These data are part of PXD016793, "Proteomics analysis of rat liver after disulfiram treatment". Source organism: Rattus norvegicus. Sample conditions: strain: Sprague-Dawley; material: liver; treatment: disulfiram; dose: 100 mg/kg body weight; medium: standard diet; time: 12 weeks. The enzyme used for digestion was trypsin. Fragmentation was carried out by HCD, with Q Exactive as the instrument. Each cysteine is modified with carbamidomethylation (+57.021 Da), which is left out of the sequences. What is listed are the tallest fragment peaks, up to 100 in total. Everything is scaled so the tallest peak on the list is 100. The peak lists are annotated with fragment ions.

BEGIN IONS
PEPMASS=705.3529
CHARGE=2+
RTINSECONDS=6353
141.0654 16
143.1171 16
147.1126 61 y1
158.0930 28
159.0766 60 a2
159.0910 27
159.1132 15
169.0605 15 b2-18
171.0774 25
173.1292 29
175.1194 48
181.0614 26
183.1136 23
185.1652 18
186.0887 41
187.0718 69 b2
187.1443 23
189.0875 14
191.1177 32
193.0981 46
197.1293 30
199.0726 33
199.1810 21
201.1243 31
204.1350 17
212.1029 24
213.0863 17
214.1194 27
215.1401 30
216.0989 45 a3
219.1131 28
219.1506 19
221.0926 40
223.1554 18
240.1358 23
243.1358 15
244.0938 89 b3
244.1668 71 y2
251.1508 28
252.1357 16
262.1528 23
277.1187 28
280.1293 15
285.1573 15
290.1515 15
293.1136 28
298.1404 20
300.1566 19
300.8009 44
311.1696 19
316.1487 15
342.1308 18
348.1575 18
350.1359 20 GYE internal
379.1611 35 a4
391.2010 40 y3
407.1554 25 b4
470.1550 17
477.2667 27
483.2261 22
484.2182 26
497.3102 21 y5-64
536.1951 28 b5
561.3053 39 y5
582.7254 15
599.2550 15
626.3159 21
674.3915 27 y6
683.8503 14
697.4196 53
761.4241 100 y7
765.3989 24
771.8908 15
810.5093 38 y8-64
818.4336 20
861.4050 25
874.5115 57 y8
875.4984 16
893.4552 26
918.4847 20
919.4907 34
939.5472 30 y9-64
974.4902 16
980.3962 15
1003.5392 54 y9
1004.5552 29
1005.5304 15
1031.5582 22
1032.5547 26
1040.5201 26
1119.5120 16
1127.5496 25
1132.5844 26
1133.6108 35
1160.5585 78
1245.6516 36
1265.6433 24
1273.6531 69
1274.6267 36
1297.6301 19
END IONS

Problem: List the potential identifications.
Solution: DAGYEISLGLM[Oxidation]PK
Confidence: very high